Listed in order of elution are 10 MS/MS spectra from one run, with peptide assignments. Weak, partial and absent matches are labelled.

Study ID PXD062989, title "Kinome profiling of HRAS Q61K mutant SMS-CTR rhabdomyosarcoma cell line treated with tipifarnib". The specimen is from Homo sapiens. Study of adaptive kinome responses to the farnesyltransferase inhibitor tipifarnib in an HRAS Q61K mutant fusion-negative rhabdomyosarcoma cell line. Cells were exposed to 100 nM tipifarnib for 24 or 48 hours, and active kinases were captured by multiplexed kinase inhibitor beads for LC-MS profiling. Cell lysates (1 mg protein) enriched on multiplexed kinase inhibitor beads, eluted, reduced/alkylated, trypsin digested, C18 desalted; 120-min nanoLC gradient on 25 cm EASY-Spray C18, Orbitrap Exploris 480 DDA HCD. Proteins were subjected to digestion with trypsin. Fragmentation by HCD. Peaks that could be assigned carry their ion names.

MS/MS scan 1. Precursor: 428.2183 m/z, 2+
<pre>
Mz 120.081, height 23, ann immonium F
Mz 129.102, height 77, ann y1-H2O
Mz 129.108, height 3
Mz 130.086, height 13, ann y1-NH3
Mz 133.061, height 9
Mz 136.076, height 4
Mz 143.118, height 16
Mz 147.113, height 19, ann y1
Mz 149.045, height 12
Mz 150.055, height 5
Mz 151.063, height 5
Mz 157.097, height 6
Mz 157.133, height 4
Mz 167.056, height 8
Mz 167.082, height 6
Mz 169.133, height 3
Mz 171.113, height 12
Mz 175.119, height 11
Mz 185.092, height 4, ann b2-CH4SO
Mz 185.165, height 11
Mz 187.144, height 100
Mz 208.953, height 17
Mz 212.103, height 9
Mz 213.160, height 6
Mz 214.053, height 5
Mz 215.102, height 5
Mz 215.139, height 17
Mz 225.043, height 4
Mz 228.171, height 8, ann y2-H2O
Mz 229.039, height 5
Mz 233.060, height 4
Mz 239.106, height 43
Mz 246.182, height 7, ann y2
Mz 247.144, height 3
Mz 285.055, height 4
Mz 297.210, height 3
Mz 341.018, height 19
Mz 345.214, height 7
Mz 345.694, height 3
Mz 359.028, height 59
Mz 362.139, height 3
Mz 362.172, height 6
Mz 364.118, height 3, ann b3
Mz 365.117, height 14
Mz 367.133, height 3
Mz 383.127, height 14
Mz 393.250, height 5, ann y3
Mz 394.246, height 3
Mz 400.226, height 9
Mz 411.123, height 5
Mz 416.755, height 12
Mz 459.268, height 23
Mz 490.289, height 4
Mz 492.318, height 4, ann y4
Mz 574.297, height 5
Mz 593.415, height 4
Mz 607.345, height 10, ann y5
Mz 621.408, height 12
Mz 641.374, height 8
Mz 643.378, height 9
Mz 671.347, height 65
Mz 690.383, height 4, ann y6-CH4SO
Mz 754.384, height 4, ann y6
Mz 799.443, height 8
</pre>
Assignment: TM[Oxidation]DVFVK, 0.90
Species: Homo sapiens

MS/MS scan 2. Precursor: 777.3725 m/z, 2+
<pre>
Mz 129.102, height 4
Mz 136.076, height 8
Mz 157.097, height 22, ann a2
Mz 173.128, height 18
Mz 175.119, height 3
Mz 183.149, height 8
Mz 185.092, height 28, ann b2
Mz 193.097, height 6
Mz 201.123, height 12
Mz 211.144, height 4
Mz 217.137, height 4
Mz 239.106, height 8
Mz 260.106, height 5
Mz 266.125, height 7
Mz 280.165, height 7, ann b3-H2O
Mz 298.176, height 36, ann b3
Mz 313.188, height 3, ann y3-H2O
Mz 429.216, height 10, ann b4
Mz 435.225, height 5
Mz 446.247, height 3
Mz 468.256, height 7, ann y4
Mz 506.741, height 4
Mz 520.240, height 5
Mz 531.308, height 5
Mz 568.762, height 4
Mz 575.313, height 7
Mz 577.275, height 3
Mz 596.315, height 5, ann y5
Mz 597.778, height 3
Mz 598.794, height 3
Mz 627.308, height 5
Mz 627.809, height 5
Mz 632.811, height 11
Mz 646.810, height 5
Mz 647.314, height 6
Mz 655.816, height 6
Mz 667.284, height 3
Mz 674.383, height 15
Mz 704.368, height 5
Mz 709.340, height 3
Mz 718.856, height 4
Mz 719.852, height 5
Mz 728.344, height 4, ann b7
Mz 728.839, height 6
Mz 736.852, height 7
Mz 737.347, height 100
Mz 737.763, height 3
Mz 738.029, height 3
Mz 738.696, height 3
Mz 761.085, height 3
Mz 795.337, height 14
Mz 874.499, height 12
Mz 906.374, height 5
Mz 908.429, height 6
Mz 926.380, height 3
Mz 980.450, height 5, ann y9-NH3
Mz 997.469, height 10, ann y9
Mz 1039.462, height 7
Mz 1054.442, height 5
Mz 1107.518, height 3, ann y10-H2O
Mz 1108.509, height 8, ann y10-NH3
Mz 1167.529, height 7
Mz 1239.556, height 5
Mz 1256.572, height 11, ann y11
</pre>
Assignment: SPIMQGNTEQHQLA, 0.99
Species: Homo sapiens

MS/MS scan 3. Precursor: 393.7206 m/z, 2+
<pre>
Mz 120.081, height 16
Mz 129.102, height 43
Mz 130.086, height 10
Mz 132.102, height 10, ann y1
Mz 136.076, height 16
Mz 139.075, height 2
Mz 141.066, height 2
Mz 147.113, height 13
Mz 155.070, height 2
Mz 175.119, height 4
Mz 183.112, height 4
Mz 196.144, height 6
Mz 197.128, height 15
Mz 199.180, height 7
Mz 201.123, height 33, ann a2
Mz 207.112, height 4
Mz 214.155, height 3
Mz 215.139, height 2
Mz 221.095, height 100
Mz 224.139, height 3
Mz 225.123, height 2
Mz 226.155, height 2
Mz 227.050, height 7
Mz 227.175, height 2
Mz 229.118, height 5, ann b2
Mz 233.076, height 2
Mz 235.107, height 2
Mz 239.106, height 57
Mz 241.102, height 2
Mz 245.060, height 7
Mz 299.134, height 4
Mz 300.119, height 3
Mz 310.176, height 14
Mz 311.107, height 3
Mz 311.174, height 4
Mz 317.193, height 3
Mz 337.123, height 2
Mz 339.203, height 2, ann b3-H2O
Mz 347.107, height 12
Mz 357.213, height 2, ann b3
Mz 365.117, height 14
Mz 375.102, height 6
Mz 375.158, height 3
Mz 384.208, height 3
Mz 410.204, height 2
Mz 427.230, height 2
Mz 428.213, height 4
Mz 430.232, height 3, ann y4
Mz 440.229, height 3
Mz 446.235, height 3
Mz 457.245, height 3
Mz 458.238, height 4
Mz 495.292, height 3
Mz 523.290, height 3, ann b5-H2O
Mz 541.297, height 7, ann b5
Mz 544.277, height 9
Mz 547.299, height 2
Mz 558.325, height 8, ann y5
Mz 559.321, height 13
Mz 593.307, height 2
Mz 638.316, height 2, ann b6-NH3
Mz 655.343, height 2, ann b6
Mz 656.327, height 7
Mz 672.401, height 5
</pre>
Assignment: DLKPSNI, 0.25; alternatively DLKPSNL, 0.25
Leucine and isoleucine cannot be told apart here.

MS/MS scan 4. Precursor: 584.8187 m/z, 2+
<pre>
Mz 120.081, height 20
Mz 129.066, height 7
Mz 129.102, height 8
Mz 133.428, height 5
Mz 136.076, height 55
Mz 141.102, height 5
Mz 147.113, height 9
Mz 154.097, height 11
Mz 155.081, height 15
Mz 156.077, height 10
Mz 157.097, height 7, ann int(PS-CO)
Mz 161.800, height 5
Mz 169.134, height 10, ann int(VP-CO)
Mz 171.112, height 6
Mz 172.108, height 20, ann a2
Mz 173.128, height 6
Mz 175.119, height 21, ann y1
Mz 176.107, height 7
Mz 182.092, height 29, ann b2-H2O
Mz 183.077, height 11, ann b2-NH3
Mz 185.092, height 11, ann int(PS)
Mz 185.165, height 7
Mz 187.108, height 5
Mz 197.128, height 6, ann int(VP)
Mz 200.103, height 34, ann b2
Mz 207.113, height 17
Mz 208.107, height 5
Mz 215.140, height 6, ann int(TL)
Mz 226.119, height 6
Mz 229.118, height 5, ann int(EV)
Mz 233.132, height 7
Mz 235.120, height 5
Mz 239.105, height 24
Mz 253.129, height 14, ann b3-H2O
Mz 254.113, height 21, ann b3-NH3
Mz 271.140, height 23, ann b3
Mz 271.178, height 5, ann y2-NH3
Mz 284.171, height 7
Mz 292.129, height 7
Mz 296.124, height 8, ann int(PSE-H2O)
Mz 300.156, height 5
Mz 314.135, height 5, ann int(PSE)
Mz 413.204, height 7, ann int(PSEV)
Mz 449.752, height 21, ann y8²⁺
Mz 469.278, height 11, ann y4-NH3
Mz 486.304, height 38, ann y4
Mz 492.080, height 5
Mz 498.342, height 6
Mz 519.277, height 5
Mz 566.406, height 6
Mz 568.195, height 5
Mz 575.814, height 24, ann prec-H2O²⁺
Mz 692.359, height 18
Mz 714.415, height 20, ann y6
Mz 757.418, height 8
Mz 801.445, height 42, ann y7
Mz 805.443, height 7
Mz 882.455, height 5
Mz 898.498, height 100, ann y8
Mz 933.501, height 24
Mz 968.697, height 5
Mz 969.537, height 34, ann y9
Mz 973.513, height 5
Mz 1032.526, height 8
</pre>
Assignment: QAAPSEVPTLR, 0.99
Species: Homo sapiens

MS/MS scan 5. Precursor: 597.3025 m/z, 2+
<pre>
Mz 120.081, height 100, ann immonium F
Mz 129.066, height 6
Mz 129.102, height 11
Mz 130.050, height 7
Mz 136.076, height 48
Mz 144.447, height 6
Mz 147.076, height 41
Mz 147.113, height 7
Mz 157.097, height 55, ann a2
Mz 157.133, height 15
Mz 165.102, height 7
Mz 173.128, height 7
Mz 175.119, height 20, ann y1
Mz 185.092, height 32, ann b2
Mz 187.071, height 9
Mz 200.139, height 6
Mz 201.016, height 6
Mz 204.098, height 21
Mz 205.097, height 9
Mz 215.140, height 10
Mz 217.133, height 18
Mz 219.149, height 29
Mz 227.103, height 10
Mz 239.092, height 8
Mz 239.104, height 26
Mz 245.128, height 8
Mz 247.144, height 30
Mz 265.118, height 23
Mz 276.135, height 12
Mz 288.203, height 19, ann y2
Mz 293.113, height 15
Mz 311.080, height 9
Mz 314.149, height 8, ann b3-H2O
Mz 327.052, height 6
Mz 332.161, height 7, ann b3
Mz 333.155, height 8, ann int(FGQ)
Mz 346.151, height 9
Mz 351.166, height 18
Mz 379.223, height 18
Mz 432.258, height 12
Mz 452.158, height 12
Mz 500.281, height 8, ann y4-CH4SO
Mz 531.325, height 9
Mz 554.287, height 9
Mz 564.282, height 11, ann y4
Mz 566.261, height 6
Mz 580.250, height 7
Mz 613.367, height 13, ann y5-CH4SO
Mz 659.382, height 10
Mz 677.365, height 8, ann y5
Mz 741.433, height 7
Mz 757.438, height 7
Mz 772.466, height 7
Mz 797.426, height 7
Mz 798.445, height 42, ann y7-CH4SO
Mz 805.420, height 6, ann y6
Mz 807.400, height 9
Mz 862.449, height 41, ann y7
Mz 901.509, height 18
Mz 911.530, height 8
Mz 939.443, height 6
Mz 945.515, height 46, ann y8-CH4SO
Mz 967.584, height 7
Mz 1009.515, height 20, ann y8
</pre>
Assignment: SPFGQIM[Oxidation]EIR, 0.99

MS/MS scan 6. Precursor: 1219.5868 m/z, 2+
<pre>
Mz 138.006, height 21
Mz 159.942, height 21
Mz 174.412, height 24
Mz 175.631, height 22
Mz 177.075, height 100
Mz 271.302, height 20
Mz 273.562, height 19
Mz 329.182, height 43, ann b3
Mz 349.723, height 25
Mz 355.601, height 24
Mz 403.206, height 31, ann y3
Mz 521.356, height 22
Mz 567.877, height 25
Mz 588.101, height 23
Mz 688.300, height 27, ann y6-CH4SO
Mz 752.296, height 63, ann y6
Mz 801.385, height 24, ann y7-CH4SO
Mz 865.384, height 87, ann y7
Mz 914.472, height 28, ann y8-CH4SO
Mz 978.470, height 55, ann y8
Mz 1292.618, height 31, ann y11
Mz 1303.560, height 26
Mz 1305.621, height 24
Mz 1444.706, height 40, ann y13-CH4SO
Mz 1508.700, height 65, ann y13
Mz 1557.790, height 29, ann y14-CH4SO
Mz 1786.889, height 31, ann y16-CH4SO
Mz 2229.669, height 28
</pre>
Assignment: LSQMQTQISETNVILSM[Oxidation]DNNR, 0.90
Species: Homo sapiens

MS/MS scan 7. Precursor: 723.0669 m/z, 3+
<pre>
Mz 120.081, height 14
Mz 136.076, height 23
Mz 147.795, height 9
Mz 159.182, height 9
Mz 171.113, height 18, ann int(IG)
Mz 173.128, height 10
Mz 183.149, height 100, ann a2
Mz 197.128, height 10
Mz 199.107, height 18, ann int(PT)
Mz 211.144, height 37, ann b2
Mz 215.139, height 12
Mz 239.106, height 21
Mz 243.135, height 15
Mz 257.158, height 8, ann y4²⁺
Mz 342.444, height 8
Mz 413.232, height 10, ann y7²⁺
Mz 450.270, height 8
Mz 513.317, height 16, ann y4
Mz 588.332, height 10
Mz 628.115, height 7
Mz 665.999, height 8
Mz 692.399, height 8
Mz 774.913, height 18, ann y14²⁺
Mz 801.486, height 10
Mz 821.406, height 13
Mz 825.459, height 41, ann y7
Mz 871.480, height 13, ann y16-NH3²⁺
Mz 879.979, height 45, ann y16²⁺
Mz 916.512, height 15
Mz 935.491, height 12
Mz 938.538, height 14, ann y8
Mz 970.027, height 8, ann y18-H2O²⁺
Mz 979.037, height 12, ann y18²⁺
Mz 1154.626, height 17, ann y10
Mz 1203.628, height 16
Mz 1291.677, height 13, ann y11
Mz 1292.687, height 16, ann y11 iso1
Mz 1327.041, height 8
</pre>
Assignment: PLPTPIGTVHTDLPSQPQLR, 0.90
Species: Homo sapiens

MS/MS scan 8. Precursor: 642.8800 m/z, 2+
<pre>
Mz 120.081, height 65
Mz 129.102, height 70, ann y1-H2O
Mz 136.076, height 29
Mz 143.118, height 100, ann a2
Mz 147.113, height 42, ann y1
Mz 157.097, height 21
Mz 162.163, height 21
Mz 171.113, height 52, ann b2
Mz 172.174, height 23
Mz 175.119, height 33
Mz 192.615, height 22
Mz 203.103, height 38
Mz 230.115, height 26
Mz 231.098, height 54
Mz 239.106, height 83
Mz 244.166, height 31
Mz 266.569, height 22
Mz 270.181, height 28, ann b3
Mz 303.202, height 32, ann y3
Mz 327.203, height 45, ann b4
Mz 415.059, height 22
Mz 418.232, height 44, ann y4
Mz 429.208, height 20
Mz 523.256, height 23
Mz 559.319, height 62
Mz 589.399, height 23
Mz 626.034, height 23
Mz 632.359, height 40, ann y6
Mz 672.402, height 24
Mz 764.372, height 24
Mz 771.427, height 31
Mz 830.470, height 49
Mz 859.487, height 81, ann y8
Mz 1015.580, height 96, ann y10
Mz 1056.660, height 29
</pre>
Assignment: GLVGVNLTLDGVK, 0.99
Species: Homo sapiens

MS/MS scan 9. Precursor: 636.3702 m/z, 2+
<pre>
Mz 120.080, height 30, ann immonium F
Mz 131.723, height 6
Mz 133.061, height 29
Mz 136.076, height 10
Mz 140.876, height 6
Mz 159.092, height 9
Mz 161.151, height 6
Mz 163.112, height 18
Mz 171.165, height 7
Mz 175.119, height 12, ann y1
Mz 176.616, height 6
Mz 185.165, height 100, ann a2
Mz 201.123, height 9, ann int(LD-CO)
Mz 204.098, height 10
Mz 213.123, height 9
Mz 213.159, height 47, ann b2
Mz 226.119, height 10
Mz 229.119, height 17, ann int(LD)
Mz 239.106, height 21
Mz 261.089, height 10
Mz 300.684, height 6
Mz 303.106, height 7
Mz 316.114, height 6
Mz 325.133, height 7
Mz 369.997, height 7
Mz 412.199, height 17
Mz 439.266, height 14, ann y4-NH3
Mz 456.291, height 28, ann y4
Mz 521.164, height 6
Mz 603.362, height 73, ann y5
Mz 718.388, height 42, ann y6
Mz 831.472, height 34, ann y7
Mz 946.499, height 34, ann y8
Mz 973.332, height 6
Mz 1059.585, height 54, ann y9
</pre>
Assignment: LVLDLDFPALR, 0.99
Species: Homo sapiens

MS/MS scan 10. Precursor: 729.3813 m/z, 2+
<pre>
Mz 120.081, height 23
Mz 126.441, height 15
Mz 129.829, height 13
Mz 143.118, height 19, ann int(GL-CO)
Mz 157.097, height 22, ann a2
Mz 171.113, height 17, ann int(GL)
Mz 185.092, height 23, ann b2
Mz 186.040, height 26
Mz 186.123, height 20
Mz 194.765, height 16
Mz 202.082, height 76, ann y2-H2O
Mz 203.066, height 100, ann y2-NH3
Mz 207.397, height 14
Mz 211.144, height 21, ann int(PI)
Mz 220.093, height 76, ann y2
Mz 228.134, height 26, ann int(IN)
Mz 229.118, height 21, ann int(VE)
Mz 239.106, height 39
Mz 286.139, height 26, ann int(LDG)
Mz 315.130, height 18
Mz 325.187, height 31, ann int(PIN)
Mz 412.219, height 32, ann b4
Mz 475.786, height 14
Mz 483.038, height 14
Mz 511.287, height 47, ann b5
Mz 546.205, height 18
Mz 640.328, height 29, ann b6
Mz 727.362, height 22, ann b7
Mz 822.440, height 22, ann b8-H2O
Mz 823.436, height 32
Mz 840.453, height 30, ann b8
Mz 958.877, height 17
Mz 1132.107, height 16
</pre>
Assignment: SPINVESLLDGLNS, 0.99
Species: Homo sapiens